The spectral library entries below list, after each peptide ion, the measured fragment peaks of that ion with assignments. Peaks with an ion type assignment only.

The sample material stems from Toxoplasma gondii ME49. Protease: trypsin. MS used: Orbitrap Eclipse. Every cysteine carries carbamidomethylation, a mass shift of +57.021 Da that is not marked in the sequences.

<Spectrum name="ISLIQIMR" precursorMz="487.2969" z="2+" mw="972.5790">
<mz_values>86.096 101.071 158.092 173.129 175.119 183.113 199.181 201.124 227.176 242.151 289.134 296.198 306.160 314.208 330.696 355.235 402.218 419.245 442.269 529.294 530.277 547.304 555.349 643.367 660.387 756.448 773.471 842.492 843.477 860.502</mz_values>
<intensity_values>100 1 1 23 11 5 10 20 3 5 4 17 5 5 2 4 3 13 2 5 5 55 1 1 55 1 57 7 2 97</intensity_values>
<annotation>"imm. L/I" "imm. Q" "y1-NH3" "a2" "y1" "b2-H2O" "int. LI-CO" "b2" "int. LI" "int. IQ" "y2-NH3" "b3-H2O" "y2" "b3" "y5++" "int. LIQ" "y3-NH3" "y3" "int. SLIQ" "y4-H2O" "y4-NH3" "y4" "b5" "y5-NH3" "y5" "y6-NH3" "y6" "y7-H2O" "y7-NH3" "y7"</annotation>
</Spectrum>
Match probability: 99%

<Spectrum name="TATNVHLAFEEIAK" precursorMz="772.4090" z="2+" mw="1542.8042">
<mz_values>110.071 120.080 129.101 145.096 147.112 173.091 216.097 218.149 331.233 370.173 529.284 607.285 624.309 686.364 736.385 763.887 807.422 920.502 1057.557 1084.527 1156.632 1213.571 1326.661 1397.688</mz_values>
<intensity_values>20 27 45 15 38 28 18 40 16 18 19 22 32 55 27 15 65 66 100 20 29 65 23 17</intensity_values>
<annotation>"imm. H" "imm. F" "y1-H2O" "a2" "y1" "b2" "int. TN" "y2" "y3" "b4-H2O" "y9++" "b11++" "b6" "y12++" "y6" "precursor-NH3++" "y7" "y8" "y9" "b10" "y10" "b11" "b12" "b13"</annotation>
</Spectrum>
Match probability: 99%